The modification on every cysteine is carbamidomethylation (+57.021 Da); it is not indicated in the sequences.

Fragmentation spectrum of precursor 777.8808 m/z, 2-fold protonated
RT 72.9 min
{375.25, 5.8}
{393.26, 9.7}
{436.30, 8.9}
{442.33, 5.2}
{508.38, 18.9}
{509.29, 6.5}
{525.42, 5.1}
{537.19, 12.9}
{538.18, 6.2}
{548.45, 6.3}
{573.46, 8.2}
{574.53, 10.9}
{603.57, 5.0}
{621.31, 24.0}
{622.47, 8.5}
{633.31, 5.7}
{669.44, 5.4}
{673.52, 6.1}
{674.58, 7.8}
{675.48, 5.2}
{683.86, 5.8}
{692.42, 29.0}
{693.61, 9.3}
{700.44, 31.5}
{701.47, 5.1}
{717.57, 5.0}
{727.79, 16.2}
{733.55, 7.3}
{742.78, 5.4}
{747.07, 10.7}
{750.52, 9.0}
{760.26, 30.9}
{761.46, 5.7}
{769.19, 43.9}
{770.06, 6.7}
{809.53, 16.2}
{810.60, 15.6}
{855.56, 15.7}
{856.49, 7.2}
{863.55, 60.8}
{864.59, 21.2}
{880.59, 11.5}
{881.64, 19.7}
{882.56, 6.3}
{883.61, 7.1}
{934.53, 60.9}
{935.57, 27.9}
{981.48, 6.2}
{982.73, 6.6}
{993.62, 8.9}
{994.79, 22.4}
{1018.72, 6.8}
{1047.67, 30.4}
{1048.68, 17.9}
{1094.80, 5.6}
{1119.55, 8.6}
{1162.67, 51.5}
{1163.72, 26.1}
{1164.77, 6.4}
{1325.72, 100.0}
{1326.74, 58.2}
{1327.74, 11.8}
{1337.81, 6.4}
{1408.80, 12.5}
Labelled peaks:
b_3-H2O 375.25
b_3 393.26
y_4 436.30
b_4 508.38
b_4 isotope 509.29
b_5 621.31
b_5 isotope 622.47
b_11 2+ 669.44
b_6-H2O 674.58
b_6 692.42
b_6 isotope 693.61
y_6 700.44
y_6 isotope 701.47
y_12 2+ 727.79
precursor-H2O 2+ 769.19
b_7 855.56
b_7 isotope 856.49
y_7 863.55
y_7 isotope 864.59
y_8 934.53
y_8 isotope 935.57
b_8 1018.72
y_9 1047.67
y_9 isotope 1048.68
b_9 1119.55
y_10 1162.67
y_10 isotope 1163.72
y_11 1325.72
y_11 isotope 1326.74
b_11 1337.81
b_12 1408.80
Best hit: TKYDLAYYTSMAK (very strong, 99%)
Mods: none
Molecular formula: C71H107N15O22S
Precursor mass error: +2.2 ppm
Explained intensity: 71%
Backbone bonds with an ion: 11 of 12
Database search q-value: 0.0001
Observed mass: 1553.747 Da
Order taken from the database: S10-M11

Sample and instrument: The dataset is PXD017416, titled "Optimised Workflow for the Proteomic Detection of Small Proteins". The origin of the sample is Bacillus subtilis subsp. subtilis str. 168. Conditions of this sample: strain: 168 trp+; material: cells; extract: trypsin digest; method: LTQ Orbitrap Elite, CID. enzyme=trypsin. Dissociation method: CID. Low-resolution MS/MS; allow 0.5 m/z on fragment masses.